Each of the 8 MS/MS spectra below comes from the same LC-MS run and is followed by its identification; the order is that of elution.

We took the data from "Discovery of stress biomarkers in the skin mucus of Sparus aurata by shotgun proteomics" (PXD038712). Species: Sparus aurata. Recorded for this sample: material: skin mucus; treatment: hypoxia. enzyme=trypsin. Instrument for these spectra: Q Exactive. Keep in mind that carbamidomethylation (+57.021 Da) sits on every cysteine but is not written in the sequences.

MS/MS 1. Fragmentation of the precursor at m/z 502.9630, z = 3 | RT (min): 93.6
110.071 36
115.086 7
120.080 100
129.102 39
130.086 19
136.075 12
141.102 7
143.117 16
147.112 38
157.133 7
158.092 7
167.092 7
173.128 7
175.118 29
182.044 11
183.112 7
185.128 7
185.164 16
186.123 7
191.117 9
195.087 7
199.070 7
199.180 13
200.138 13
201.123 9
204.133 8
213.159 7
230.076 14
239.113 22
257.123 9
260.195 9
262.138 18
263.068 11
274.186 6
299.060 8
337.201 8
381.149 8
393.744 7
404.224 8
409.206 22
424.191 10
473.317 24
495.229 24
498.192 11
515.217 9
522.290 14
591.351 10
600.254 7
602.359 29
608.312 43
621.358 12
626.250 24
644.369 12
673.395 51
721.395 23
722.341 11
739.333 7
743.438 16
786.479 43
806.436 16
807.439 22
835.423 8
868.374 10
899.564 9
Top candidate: THNAALILAEGLKR (prob. 99%)
Neutral mass: 1505.867 Da
Fragment matches:
110.071 36 H immonium
115.086 7 unknown
120.080 100 unknown
129.102 39 unknown
130.086 19 unknown
136.075 12 unknown
141.102 7 unknown
143.117 16 unknown
147.112 38 unknown
157.133 7 unknown
158.092 7 y1-NH3
167.092 7 unknown
173.128 7 unknown
175.118 29 y1
182.044 11 unknown
183.112 7 unknown
185.128 7 unknown
185.164 16 unknown
186.123 7 unknown
191.117 9 unknown
195.087 7 unknown
199.070 7 unknown
199.180 13 unknown
200.138 13 y3-NH3²⁺
201.123 9 unknown
204.133 8 unknown
213.159 7 unknown
230.076 14 unknown
239.113 22 b2
257.123 9 internal NAA
260.195 9 unknown
262.138 18 unknown
263.068 11 unknown
274.186 6 unknown
299.060 8 unknown
337.201 8 y6²⁺
381.149 8 unknown
393.744 7 y7²⁺
404.224 8 unknown
409.206 22 unknown
424.191 10 b4
473.317 24 y4
495.229 24 b5
498.192 11 unknown
515.217 9 unknown
522.290 14 unknown
591.351 10 unknown
600.254 7 unknown
602.359 29 y5
608.312 43 b6
621.358 12 unknown
626.250 24 unknown
644.369 12 unknown
673.395 51 y6
721.395 23 b7
722.341 11 unknown
739.333 7 unknown
743.438 16 unknown
786.479 43 y7
806.436 16 unknown
807.439 22 unknown
835.423 8 unknown
868.374 10 unknown
899.564 9 y8

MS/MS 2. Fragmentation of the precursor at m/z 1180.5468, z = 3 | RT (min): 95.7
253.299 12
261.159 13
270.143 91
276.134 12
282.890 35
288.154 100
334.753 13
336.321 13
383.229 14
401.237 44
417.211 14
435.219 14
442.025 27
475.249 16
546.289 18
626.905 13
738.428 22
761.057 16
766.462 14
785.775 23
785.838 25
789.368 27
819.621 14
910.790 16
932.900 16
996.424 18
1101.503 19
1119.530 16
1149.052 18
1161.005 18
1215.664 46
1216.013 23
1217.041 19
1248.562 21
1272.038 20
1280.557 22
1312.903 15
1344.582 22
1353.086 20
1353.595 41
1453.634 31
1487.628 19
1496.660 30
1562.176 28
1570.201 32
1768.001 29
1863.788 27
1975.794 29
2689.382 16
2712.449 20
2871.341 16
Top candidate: SSLIFSSLEQQNTIQDQQDEESDKNEAEQAK (prob. 90%)
Neutral mass: 3538.619 Da
Fragment matches:
253.299 12 unknown
261.159 13 internal IF
270.143 91 b3-H2O
276.134 12 unknown
282.890 35 unknown
288.154 100 b3
334.753 13 unknown
336.321 13 unknown
383.229 14 b4-H2O
401.237 44 b4
417.211 14 unknown
435.219 14 internal IFSS
442.025 27 unknown
475.249 16 y4
546.289 18 y5
626.905 13 unknown
738.428 22 unknown
761.057 16 unknown
766.462 14 unknown
785.775 23 unknown
785.838 25 unknown
789.368 27 y7
819.621 14 unknown
910.790 16 unknown
932.900 16 unknown
996.424 18 y17²⁺
1101.503 19 y10-H2O
1119.530 16 y10
1149.052 18 unknown
1161.005 18 unknown
1215.664 46 unknown
1216.013 23 y21-NH3²⁺
1217.041 19 unknown
1248.562 21 y11
1272.038 20 unknown
1280.557 22 unknown
1312.903 15 unknown
1344.582 22 y23-NH3²⁺
1353.086 20 y23²⁺
1353.595 41 y23²⁺ iso1
1453.634 31 unknown
1487.628 19 unknown
1496.660 30 y26²⁺
1562.176 28 unknown
1570.201 32 y27²⁺
1768.001 29 unknown
1863.788 27 y16
1975.794 29 unknown
2689.382 16 unknown
2712.449 20 unknown
2871.341 16 unknown

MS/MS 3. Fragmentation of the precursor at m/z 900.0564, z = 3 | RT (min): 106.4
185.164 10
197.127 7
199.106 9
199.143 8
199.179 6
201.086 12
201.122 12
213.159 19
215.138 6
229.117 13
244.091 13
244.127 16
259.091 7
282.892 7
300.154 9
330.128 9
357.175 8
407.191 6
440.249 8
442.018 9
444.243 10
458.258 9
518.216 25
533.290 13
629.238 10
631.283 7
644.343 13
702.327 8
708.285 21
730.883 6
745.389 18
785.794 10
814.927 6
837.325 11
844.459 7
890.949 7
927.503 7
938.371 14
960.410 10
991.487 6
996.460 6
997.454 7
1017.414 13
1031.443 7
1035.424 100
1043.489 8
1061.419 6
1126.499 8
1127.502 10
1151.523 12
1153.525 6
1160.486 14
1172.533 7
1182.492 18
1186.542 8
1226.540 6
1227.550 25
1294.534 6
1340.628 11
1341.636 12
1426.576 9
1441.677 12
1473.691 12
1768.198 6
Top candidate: VVSSAEEEEAELDQFPTEGEDMEK (prob. 99%)
Neutral mass: 2697.147 Da
Fragment matches:
185.164 10 unknown
197.127 7 unknown
199.106 9 unknown
199.143 8 b2
199.179 6 unknown
201.086 12 unknown
201.122 12 unknown
213.159 19 unknown
215.138 6 unknown
229.117 13 unknown
244.091 13 unknown
244.127 16 unknown
259.091 7 unknown
282.892 7 unknown
300.154 9 unknown
330.128 9 internal AEE
357.175 8 internal LDQ
407.191 6 y3
440.249 8 unknown
442.018 9 unknown
444.243 10 b5
458.258 9 unknown
518.216 25 y9²⁺
533.290 13 unknown
629.238 10 internal PTEGED
631.283 7 unknown
644.343 13 unknown
702.327 8 b7
708.285 21 y6
730.883 6 unknown
745.389 18 unknown
785.794 10 unknown
814.927 6 unknown
837.325 11 y7
844.459 7 unknown
890.949 7 unknown
927.503 7 unknown
938.371 14 y8
960.410 10 b9
991.487 6 unknown
996.460 6 unknown
997.454 7 unknown
1017.414 13 y9-H2O
1031.443 7 b10
1035.424 100 y9
1043.489 8 unknown
1061.419 6 unknown
1126.499 8 unknown
1127.502 10 unknown
1151.523 12 unknown
1153.525 6 unknown
1160.486 14 b11
1172.533 7 unknown
1182.492 18 y10
1186.542 8 unknown
1226.540 6 unknown
1227.550 25 unknown
1294.534 6 unknown
1340.628 11 unknown
1341.636 12 unknown
1426.576 9 unknown
1441.677 12 unknown
1473.691 12 unknown
1768.198 6 unknown

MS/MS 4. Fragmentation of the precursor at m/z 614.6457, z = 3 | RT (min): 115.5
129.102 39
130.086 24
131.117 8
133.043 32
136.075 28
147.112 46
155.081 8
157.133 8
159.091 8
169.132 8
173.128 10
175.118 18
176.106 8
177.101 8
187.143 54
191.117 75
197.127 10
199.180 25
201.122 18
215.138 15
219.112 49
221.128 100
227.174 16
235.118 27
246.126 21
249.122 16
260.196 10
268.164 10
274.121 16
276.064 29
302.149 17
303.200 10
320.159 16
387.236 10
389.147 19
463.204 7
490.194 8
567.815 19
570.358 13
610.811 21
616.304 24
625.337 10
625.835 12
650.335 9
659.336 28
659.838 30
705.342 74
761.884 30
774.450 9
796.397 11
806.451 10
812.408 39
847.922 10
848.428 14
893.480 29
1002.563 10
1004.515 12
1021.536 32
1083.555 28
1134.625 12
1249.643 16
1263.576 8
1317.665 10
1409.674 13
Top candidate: FATLCDIQSFRDQLK (prob. 99%)
Neutral mass: 1840.915 Da
Fragment matches:
129.102 39 y1-H2O
130.086 24 y1-NH3
131.117 8 unknown
133.043 32 C(cam) immonium
136.075 28 unknown
147.112 46 y1
155.081 8 unknown
157.133 8 unknown
159.091 8 unknown
169.132 8 unknown
173.128 10 unknown
175.118 18 unknown
176.106 8 unknown
177.101 8 unknown
187.143 54 internal TL-CO
191.117 75 a2
197.127 10 internal TL-H2O
199.180 25 unknown
201.122 18 unknown
215.138 15 internal TL
219.112 49 b2
221.128 100 unknown
227.174 16 unknown
235.118 27 unknown
246.126 21 internal LC-CO
249.122 16 unknown
260.196 10 y2
268.164 10 unknown
274.121 16 internal LC
276.064 29 internal CD
302.149 17 b3-H2O
303.200 10 unknown
320.159 16 b3
387.236 10 unknown
389.147 19 internal LCD
463.204 7 unknown
490.194 8 internal TLCD
567.815 19 y9²⁺
570.358 13 unknown
610.811 21 unknown
616.304 24 unknown
625.337 10 unknown
625.835 12 unknown
650.335 9 unknown
659.336 28 unknown
659.838 30 unknown
705.342 74 y11²⁺
761.884 30 y12²⁺
774.450 9 unknown
796.397 11 unknown
806.451 10 y6
812.408 39 y13²⁺
847.922 10 y14²⁺
848.428 14 y14²⁺ iso1
893.480 29 y7
1002.563 10 unknown
1004.515 12 y8-NH3
1021.536 32 y8
1083.555 28 unknown
1134.625 12 y9
1249.643 16 y10
1263.576 8 unknown
1317.665 10 unknown
1409.674 13 y11

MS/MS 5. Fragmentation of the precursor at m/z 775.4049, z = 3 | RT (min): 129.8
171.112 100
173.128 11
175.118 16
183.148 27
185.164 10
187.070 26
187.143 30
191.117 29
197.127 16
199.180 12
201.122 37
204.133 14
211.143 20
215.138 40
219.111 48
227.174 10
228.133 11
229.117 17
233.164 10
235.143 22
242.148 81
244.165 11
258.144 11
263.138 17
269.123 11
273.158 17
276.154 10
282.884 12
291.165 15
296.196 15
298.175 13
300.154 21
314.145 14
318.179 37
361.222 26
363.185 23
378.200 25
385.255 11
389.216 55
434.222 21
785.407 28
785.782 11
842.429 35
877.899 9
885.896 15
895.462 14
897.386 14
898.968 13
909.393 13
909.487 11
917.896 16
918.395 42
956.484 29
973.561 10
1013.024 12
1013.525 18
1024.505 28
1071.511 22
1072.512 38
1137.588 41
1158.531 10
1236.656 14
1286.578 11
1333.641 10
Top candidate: EGIIDINPDEEPLRSELLSGK (prob. 90%)
Neutral mass: 2323.193 Da
Fragment matches:
171.112 100 unknown
173.128 11 unknown
175.118 16 unknown
183.148 27 unknown
185.164 10 unknown
187.070 26 b2
187.143 30 unknown
191.117 29 unknown
197.127 16 unknown
199.180 12 unknown
201.122 37 unknown
204.133 14 y2
211.143 20 unknown
215.138 40 unknown
219.111 48 unknown
227.174 10 unknown
228.133 11 unknown
229.117 17 unknown
233.164 10 unknown
235.143 22 unknown
242.148 81 unknown
244.165 11 unknown
258.144 11 unknown
263.138 17 unknown
269.123 11 unknown
273.158 17 unknown
276.154 10 unknown
282.884 12 unknown
291.165 15 y3
296.196 15 unknown
298.175 13 unknown
300.154 21 b3
314.145 14 unknown
318.179 37 unknown
361.222 26 unknown
363.185 23 unknown
378.200 25 unknown
385.255 11 unknown
389.216 55 unknown
434.222 21 unknown
785.407 28 y14²⁺
785.782 11 unknown
842.429 35 y15²⁺
877.899 9 unknown
885.896 15 unknown
895.462 14 unknown
897.386 14 unknown
898.968 13 y16²⁺
909.393 13 unknown
909.487 11 unknown
917.896 16 unknown
918.395 42 unknown
956.484 29 y17²⁺
973.561 10 unknown
1013.024 12 y18²⁺
1013.525 18 y18²⁺ iso1
1024.505 28 unknown
1071.511 22 unknown
1072.512 38 unknown
1137.588 41 unknown
1158.531 10 unknown
1236.656 14 unknown
1286.578 11 unknown
1333.641 10 unknown

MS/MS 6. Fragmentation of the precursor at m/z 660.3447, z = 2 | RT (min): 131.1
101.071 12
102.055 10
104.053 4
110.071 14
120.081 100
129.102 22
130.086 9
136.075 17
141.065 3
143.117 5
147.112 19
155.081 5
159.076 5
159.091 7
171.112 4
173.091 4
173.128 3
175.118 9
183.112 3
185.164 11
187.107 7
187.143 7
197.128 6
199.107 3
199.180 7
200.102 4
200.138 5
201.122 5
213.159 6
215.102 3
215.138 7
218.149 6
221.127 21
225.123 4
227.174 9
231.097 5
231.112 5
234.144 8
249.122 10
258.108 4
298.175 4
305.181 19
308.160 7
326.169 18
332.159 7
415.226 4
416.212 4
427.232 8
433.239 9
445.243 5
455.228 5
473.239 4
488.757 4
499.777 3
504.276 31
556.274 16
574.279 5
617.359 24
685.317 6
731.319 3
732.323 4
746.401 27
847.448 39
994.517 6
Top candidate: [Gln->pyro-Glu]-QLTFTEIAQSAK (prob. 99%)
Neutral mass: 1318.675 Da
Fragment matches:
101.071 12 Q immonium
102.055 10 E immonium
104.053 4 unknown
110.071 14 unknown
120.081 100 F immonium
129.102 22 y1-H2O
130.086 9 y1-NH3
136.075 17 unknown
141.065 3 internal SA-H2O
143.117 5 unknown
147.112 19 y1
155.081 5 unknown
159.076 5 internal SA
159.091 7 unknown
171.112 4 unknown
173.091 4 unknown
173.128 3 unknown
175.118 9 unknown
183.112 3 unknown
185.164 11 unknown
187.107 7 unknown
187.143 7 internal LT-CO
197.128 6 a2
199.107 3 unknown
199.180 7 unknown
200.102 4 internal AQ
200.138 5 y2-H2O
201.122 5 y2-NH3
213.159 6 unknown
215.102 3 unknown
215.138 7 internal LT
218.149 6 y2
221.127 21 internal TF-CO
225.123 4 b2
227.174 9 unknown
231.097 5 internal TE
231.112 5 internal TF-H2O
234.144 8 unknown
249.122 10 internal TF
258.108 4 unknown
298.175 4 a3
305.181 19 y3
308.160 7 b3-H2O
326.169 18 b3
332.159 7 unknown
415.226 4 y4-H2O
416.212 4 y4-NH3
427.232 8 unknown
433.239 9 y4
445.243 5 a4
455.228 5 b4-H2O
473.239 4 b4
488.757 4 y9-H2O²⁺
499.777 3 unknown
504.276 31 y5
556.274 16 b5-H2O
574.279 5 b5
617.359 24 y6
685.317 6 b6-H2O
731.319 3 unknown
732.323 4 unknown
746.401 27 y7
847.448 39 y8
994.517 6 y9

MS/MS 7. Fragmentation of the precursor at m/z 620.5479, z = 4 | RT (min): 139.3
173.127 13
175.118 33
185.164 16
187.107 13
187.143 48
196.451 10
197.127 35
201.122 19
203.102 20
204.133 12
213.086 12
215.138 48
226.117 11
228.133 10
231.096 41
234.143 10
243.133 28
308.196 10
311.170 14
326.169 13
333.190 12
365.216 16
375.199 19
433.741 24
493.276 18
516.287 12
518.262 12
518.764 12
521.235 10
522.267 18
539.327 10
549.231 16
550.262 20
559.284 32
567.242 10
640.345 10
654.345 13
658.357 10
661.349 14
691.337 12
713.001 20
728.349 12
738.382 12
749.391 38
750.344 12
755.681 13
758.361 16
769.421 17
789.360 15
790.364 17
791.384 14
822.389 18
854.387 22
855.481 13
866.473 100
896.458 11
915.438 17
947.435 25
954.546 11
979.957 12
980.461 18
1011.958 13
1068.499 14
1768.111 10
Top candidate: ITELESVQHDIDSM[Oxidation]REEYLR (prob. 90%)
Neutral mass: 2478.162 Da
Fragment matches:
173.127 13 unknown
175.118 33 y1
185.164 16 unknown
187.107 13 unknown
187.143 48 a2
196.451 10 unknown
197.127 35 b2-H2O
201.122 19 unknown
203.102 20 unknown
204.133 12 unknown
213.086 12 unknown
215.138 48 b2
226.117 11 unknown
228.133 10 unknown
231.096 41 unknown
234.143 10 unknown
243.133 28 unknown
308.196 10 unknown
311.170 14 unknown
326.169 13 b3-H2O
333.190 12 unknown
365.216 16 unknown
375.199 19 unknown
433.741 24 unknown
493.276 18 unknown
516.287 12 unknown
518.262 12 y8-CH4SO²⁺
518.764 12 y8-CH4SO²⁺ iso1
521.235 10 unknown
522.267 18 unknown
539.327 10 unknown
549.231 16 unknown
550.262 20 y8²⁺
559.284 32 unknown
567.242 10 unknown
640.345 10 unknown
654.345 13 unknown
658.357 10 unknown
661.349 14 unknown
691.337 12 y5-H2O
713.001 20 unknown
728.349 12 unknown
738.382 12 unknown
749.391 38 unknown
750.344 12 unknown
755.681 13 y18³⁺
758.361 16 y12-CH4SO²⁺
769.421 17 unknown
789.360 15 y19³⁺
790.364 17 y12²⁺
791.384 14 unknown
822.389 18 y13-CH4SO²⁺
854.387 22 y13²⁺
855.481 13 unknown
866.473 100 unknown
896.458 11 unknown
915.438 17 y15-CH4SO²⁺
947.435 25 y15²⁺
954.546 11 unknown
979.957 12 y16-CH4SO²⁺
980.461 18 y16-CH4SO²⁺ iso1
1011.958 13 y16²⁺
1068.499 14 y17²⁺
1768.111 10 unknown

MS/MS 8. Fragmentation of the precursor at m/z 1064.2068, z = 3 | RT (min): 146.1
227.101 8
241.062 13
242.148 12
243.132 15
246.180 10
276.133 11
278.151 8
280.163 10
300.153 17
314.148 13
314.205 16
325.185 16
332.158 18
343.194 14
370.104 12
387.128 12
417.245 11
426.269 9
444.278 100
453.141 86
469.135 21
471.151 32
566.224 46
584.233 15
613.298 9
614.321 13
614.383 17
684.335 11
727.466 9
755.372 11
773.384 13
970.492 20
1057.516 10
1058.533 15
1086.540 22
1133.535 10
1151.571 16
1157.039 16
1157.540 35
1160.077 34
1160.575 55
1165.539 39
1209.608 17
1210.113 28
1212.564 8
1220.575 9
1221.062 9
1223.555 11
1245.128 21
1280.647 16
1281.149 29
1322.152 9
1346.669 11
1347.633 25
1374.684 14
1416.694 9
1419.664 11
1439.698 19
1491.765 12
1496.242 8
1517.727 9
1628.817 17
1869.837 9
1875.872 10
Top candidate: TVIEGMAAVFGGTQSLHTNSFDEALGLPTVK (prob. 90%)
Neutral mass: 3189.599 Da
Fragment matches:
227.101 8 unknown
241.062 13 unknown
242.148 12 internal AAV
243.132 15 unknown
246.180 10 y2
276.133 11 unknown
278.151 8 unknown
280.163 10 unknown
300.153 17 internal IEG
314.148 13 unknown
314.205 16 b3
325.185 16 unknown
332.158 18 unknown
343.194 14 unknown
370.104 12 unknown
387.128 12 unknown
417.245 11 unknown
426.269 9 y4-H2O
444.278 100 y4
453.141 86 unknown
469.135 21 unknown
471.151 32 unknown
566.224 46 unknown
584.233 15 unknown
613.298 9 b6-H2O
614.321 13 unknown
614.383 17 y6
684.335 11 b7-H2O
727.466 9 y7
755.372 11 b8-H2O
773.384 13 b8
970.492 20 y18-NH3²⁺
1057.516 10 unknown
1058.533 15 prec-NH3³⁺
1086.540 22 y21²⁺
1133.535 10 unknown
1151.571 16 y22-NH3²⁺
1157.039 16 unknown
1157.540 35 unknown
1160.077 34 y22²⁺
1160.575 55 y22²⁺ iso1
1165.539 39 unknown
1209.608 17 y23²⁺
1210.113 28 y23²⁺ iso1
1212.564 8 unknown
1220.575 9 unknown
1221.062 9 unknown
1223.555 11 b24-H2O²⁺
1245.128 21 y24²⁺
1280.647 16 y25²⁺
1281.149 29 y25²⁺ iso1
1322.152 9 unknown
1346.669 11 unknown
1347.633 25 unknown
1374.684 14 y27²⁺
1416.694 9 unknown
1419.664 11 unknown
1439.698 19 unknown
1491.765 12 y14
1496.242 8 unknown
1517.727 9 unknown
1628.817 17 y15
1869.837 9 unknown
1875.872 10 unknown